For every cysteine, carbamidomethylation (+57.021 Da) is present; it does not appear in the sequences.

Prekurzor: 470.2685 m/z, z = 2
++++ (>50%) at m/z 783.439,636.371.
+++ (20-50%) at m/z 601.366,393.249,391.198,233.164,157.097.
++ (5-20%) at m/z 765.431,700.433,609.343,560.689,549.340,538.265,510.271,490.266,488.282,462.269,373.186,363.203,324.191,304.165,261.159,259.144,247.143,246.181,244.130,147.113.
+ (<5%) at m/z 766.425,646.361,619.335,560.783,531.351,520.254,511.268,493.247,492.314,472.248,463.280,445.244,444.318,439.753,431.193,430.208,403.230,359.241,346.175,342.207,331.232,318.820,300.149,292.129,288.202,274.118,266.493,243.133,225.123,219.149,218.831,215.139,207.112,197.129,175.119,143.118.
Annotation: 147.113 = y1 +K; 246.181 = y2 +V; 393.249 = y3 +F; 492.314 = y4 +V; 549.340 = y5 +G; 636.371 = y6 +S; 783.439 = y7 +F; 157.097 = b1 +(+43.01)-I; 304.165 = b2 +F; 391.198 = b3 +S; 765.431 = y7-H2O; 373.186 = b3-H2O; 430.208 = b4-H2O; 363.203 = a3; 219.149 = internal VF-CO; 244.130 = internal SGV; 247.143 = internal VF; 274.118 = internal FSG-H2O; 292.129 = internal FSG; 403.230 = internal GVFV
Leading candidate: (+43.01)-IFSGVFVK (0.99)
Molecular formula: C46H70N10O11
Mass error: -0.1 ppm
Share of listed intensity explained: 68%
Backbone bonds with an ion: 7 of 7
Protein: Ribosomal protein uL30-like (RPL7L1, Q6DKI1)
Species: Homo sapiens

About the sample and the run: Sampled organism(s): Homo sapiens. Sample conditions: strain: NB4; material: cells; medium: RPMI-1640; method: label-free nanoLC-MS/MS, Q Exactive, Top10 HCD. The sample was digested using trypsin. MS/MS fragmentation: HCD.